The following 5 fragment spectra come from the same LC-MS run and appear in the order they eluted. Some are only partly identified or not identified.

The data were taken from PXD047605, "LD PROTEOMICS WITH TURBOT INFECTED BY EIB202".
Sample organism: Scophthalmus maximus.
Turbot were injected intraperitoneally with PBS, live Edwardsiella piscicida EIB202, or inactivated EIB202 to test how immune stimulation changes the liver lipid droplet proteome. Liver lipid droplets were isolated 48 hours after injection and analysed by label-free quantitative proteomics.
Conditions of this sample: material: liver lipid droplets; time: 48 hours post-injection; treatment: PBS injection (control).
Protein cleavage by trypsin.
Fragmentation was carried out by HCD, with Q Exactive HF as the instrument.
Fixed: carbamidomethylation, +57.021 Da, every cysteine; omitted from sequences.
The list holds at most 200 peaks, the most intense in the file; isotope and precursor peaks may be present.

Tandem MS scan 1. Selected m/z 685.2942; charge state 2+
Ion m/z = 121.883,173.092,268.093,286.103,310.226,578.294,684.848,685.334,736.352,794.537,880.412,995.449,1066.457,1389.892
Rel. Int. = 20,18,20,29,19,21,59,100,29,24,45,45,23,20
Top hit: DSTADGSSASQSTR, probability 90%
Fragment annotation: y10 995.45, y9 880.41, b3-H2O 286.10, y7 736.35, y11 1066.46, y5 578.29, int TA 173.09

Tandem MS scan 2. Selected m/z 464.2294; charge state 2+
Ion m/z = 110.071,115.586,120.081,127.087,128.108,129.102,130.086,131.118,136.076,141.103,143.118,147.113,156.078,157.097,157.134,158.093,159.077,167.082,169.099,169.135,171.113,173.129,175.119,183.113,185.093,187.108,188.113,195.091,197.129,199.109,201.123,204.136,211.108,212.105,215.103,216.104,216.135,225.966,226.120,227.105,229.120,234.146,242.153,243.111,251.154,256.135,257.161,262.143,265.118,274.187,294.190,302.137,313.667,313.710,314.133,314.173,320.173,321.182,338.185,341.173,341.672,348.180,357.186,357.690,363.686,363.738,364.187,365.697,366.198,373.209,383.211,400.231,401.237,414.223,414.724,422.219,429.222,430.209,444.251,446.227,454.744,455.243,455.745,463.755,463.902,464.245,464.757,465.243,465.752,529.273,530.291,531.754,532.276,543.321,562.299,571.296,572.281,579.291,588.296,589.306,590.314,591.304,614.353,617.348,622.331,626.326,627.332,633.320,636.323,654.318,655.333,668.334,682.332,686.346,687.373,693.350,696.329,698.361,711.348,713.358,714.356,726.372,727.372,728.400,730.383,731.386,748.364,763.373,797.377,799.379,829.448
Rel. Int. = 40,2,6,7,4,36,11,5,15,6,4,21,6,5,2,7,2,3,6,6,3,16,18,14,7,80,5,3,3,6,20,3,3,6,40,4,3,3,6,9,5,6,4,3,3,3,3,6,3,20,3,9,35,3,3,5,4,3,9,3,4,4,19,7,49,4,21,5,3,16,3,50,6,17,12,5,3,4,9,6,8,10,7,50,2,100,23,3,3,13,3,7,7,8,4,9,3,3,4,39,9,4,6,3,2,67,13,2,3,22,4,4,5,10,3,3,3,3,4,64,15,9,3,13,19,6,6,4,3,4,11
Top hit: DVSPEPQR, probability 70%
Fragment annotation: a2 187.11, y5 626.33, y6 713.36, y3 400.23, b2 215.10, y5++ 313.67, y6++ 357.19, y1 175.12, y6 iso1 714.36, y4 529.27, y5 iso1 627.33, b3 302.14, y1-NH3 158.09, y6++ iso1 357.69, y3 iso1 401.24, a2 iso1 188.11, b2 iso1 216.10, y6-H2O++ 348.18, int SPE 314.13, y4-H2O++ 256.14, y6-NH3 696.33

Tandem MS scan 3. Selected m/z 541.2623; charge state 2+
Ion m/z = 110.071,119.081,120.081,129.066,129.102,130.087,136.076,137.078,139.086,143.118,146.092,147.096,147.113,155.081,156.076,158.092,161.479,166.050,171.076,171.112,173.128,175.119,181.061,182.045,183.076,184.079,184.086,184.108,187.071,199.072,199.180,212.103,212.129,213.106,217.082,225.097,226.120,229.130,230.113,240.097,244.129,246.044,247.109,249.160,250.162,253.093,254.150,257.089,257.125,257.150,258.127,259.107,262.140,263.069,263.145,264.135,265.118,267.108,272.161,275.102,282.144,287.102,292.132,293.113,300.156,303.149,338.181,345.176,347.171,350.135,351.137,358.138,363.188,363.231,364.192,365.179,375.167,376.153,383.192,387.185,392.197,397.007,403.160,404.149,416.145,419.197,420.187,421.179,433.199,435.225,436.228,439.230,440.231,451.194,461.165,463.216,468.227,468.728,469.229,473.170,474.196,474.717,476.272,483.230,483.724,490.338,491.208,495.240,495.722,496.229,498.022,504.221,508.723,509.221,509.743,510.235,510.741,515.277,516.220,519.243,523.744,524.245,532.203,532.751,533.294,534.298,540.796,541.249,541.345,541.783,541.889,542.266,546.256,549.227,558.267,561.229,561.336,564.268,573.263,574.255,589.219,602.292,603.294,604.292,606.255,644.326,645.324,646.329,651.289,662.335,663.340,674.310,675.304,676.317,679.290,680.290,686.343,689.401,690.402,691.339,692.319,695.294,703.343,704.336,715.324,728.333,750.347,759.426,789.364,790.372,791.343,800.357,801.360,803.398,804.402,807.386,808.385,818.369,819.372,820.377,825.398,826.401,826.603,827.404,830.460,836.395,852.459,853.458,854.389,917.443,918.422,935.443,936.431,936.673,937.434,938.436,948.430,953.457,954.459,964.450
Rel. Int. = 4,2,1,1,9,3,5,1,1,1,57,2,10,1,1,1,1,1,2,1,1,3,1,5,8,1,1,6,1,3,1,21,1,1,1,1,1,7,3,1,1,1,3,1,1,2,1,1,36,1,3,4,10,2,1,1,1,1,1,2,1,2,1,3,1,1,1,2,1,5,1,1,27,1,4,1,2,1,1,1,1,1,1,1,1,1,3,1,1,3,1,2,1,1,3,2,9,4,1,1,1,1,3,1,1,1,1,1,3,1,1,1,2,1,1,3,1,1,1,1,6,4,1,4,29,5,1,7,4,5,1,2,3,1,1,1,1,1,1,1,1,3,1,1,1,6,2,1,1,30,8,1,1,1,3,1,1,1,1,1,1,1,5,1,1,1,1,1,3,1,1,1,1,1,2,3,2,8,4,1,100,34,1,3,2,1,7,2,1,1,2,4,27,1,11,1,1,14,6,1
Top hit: QGAYWIMGR, probability 35%
Fragment annotation: y6 825.40, b3 257.13, y6 iso1 826.40, y5 662.34, y8-NH3 936.43, y3 363.19, y8 953.46, y8-NH3 iso1 937.43, y5 iso1 663.34, a3 229.13, y8 iso1 954.46, Imm-Y 136.08, precursor-NH3++ 532.75, y3 iso1 364.19, b4 420.19, y6 iso2 827.40, b3 iso1 258.13, y1 175.12, y4 476.27, b5 606.26, y8-NH3 iso2 938.44, b3-NH3 240.10, b4-NH3 403.16, int GA 129.07, Imm-Y iso1 137.08, a2 158.09
Further peaks fit a co-eluting peptide: DM(+15.99)DTYTYR [z=2] - b2 263.07, y2 338.18, y3 439.23, y4 602.29, y5 703.34, y6 818.37

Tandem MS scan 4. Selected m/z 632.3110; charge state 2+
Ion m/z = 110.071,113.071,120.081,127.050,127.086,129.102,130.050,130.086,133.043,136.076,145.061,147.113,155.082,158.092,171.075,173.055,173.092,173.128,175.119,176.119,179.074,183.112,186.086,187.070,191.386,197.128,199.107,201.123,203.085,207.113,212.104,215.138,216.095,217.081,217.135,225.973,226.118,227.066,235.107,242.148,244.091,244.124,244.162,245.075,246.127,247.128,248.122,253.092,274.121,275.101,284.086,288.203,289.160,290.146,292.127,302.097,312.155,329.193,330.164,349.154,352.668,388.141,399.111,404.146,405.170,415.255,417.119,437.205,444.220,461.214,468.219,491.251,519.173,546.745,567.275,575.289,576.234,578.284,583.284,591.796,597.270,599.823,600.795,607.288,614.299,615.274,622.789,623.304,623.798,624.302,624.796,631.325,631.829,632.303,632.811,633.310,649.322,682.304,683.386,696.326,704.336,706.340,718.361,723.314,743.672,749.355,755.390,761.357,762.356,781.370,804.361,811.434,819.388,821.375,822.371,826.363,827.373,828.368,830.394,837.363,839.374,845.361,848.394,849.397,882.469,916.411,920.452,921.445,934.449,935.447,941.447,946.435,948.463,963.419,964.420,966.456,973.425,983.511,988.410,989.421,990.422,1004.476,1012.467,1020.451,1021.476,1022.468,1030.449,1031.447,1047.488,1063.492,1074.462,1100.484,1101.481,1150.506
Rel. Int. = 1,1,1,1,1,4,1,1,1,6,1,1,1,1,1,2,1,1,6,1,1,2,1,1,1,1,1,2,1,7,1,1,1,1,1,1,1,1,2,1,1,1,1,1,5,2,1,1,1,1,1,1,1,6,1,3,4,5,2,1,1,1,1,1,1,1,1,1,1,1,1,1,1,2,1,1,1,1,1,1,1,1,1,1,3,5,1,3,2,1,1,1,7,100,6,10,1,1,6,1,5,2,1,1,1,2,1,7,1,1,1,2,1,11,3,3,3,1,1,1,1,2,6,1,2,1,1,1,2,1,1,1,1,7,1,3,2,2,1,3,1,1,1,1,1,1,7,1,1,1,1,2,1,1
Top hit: unknown
Part of the spectrum fits: DGEDSGPYDGPR [z=2] - b2 173.06, y1 175.12, b3 302.10, y3 329.19, y4 444.22, y5 607.29, y6 704.34, y7 761.36, y8 848.39, y9 963.42

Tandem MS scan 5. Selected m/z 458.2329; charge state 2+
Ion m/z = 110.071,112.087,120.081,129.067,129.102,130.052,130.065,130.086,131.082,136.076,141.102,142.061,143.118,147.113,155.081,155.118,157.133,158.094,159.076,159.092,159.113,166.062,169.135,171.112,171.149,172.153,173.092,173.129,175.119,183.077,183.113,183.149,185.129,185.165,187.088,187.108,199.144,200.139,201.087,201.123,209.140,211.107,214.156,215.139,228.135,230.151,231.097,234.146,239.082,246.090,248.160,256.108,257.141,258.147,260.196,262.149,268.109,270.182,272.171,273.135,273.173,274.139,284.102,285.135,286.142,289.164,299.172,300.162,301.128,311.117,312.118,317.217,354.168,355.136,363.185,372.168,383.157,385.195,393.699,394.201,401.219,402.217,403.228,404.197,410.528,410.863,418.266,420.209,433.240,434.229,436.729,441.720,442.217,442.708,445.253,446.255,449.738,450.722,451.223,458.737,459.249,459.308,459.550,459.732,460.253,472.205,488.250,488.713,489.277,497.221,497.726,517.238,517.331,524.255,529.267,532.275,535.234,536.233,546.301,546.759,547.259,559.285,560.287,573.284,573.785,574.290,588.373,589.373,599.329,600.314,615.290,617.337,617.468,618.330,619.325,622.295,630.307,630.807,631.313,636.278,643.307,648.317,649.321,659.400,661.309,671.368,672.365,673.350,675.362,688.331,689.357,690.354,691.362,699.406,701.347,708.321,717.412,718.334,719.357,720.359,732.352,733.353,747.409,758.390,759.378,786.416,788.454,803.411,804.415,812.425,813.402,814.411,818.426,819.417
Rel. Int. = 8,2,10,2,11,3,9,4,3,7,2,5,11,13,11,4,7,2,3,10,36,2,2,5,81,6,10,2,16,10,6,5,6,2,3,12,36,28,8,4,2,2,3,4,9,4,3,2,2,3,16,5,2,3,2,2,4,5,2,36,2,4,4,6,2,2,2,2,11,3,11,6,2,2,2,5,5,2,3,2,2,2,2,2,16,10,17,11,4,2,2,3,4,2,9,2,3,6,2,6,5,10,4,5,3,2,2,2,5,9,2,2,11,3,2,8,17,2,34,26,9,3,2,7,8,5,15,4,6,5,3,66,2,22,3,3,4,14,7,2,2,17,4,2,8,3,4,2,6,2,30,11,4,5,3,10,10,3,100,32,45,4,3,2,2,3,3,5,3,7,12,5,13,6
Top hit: unknown